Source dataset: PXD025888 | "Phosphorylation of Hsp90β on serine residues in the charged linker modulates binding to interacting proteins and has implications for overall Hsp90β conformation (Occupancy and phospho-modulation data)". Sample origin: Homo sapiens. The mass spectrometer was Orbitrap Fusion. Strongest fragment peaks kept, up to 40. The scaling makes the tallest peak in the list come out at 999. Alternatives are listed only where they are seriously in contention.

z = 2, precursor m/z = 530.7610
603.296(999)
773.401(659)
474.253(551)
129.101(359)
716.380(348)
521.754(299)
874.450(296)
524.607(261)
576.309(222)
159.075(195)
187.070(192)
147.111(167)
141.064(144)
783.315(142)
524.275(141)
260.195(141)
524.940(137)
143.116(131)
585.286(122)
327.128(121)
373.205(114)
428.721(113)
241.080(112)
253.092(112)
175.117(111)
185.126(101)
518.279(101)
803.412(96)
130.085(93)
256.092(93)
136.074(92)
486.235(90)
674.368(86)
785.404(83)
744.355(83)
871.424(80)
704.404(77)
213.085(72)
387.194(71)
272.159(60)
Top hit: ADTGLETSTR(+10)
Confidence: confident
PTMs: a heavy SILAC label on R10
Molecular formula: C35[13C]6H71N9[15N]4O19
Calculated mass: 1059.5072 Da
Share of listed intensity explained: 57%
Source protein: Double-strand break repair protein MRE11 (MRE11, P49959)
Taxon: Homo sapiens
Precursor neutral mass: 1059.507 Da
What each peak is:
603.296(999) <y5>
773.401(659) <y7>
474.253(551) <y4>
129.101(359) <none>
716.380(348) <y6>
521.754(299) <precursor-H2O²⁺>
874.450(296) <y8>
524.607(261) <none>
576.309(222) <none>
159.075(195) <a2>
187.070(192) <b2>
147.111(167) <none>
141.064(144) <none>
783.315(142) <none>
524.275(141) <none>
260.195(141) <none>
524.940(137) <none>
143.116(131) <none>
585.286(122) <y5-H2O>
327.128(121) <b4-H2O>
373.205(114) <y3>
428.721(113) <y8-H2O²⁺>
241.080(112) <none>
253.092(112) <none>
175.117(111) <none>
185.126(101) <y1>
518.279(101) <none>
803.412(96) <none>
130.085(93) <none>
256.092(93) <none>
136.074(92) <none>
486.235(90) <y9-H2O²⁺>
674.368(86) <none>
785.404(83) <none>
744.355(83) <none>
871.424(80) <none>
704.404(77) <none>
213.085(72) <none>
387.194(71) <none>
272.159(60) <TGL internal>